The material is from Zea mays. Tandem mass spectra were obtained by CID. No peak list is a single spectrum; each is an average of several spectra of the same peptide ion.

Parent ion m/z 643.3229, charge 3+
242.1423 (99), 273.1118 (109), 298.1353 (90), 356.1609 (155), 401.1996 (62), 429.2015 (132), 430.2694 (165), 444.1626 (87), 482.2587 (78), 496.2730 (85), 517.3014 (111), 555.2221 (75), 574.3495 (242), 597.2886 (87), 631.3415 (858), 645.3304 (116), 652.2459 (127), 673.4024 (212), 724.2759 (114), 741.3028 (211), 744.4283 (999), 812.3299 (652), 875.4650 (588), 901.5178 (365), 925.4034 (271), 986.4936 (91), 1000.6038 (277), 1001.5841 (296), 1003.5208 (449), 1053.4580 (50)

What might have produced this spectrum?
EQADPEAALQMLNSALAR
Probability: 0.99

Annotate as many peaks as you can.
430.2694 y4
517.3014 y5
631.3415 y6
744.4283 y7
875.4650 y8
1003.5208 y9
444.1626 b4
741.3028 b7
812.3299 b8
925.4034 b9
1053.4580 b10
986.4936 y9-NH3
652.2459 b6-H2O
724.2759 b7-NH3
242.1423 LQ internal
273.1118 NSA internal
298.1353 PEA internal
482.2587 PEAAL internal

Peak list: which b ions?
b4, b7, b8, b9 and b10.

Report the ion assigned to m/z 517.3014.
The ion at m/z 517.3014 is y5, corresponding to the last 5 residues (SALAR), charge 1+.

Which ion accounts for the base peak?
The peak at m/z 744.4283 belongs to y7, i.e. the last 7 residues (LNSALAR), charge 1+.